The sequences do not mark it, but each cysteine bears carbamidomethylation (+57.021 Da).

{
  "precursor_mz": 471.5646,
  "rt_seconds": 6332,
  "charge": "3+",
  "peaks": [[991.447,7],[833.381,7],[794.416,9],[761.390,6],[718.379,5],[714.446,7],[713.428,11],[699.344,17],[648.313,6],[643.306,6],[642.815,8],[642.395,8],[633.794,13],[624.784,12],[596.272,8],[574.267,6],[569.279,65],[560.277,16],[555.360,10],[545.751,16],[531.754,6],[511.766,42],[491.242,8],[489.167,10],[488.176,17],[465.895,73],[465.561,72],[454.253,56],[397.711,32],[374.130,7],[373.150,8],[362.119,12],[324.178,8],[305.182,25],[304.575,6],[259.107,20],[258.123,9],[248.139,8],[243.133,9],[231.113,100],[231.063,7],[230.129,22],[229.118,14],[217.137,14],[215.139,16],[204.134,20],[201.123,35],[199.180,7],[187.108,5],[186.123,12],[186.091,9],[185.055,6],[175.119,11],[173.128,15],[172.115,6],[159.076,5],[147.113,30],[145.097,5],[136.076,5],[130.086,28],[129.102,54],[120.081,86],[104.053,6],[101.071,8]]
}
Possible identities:
- QFDDLFRGETGK, high, 99%
Monoisotopic mass: 1411.6732 Da
Mass error: -0.9 ppm
Backbone bonds with an ion: 10 of 11
Organism: Homo sapiens
Residues the ladder does not order: G8-E9
Annotation:
101.071  a1
120.081  immonium F
129.102  y1-H2O
130.086  y1-NH3
147.113  y1
159.076  internal TG
186.123  y2-H2O
187.108  y2-NH3
201.123  internal DL-CO
204.134  y2
229.118  internal DL
231.063  internal DD
248.139  a2
258.123  b2-H2O
259.107  b2-NH3
305.182  y3
324.178  y6++
373.150  b3-H2O
374.130  b3-NH3
397.711  y7++
454.253  y8++
465.561  p-H2O+++
465.895  p-H2O+++ isotope
488.176  b4-H2O
491.242  y5
511.766  y9++
545.751  b9-H2O++
560.277  y10-H2O++
569.279  y10++
596.272  b10-H2O++
624.784  b11-H2O++
633.794  b11++
642.815  y11++
794.416  y7

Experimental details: Organism: Homo sapiens. Experimental condition: material: colorectal tissue, microdissected cells (FFPE); clinical group: adenoma. Digest: trypsin. Peptides were fragmented with HCD.